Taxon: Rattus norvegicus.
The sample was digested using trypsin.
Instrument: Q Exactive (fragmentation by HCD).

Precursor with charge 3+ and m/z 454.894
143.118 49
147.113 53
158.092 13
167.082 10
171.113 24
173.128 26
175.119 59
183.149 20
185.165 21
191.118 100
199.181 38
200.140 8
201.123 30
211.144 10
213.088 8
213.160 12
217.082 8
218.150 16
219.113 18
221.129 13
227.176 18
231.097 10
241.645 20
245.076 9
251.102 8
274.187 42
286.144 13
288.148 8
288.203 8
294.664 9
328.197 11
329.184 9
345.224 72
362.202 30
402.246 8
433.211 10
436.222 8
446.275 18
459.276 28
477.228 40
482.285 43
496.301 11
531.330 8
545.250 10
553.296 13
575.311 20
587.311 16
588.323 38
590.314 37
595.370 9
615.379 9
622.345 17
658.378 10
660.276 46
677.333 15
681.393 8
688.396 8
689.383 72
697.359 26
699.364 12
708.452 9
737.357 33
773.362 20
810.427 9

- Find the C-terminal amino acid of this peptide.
  K, that is, lysine.

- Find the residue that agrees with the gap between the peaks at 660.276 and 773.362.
  Observed difference: 113.086. Matching residue: leucine or isoleucine (L/I). Residue mass: 113.084.

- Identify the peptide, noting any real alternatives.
  ERVC(cam)N(deam)LIDSGAK
Conf.: 98%
Close rivals: n/a

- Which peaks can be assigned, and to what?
  y1 (147.113), b5 (660.276), y5 (477.228), y6 (590.314), y4 (362.202), y2-NH3 (201.123), b6 (773.362), y2 (218.150), b4 (545.250), y2-H2O (200.140)

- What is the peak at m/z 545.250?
  m/z 545.250 is labelled b4, which refers to the first 4 residues (ERVC), charge 1+.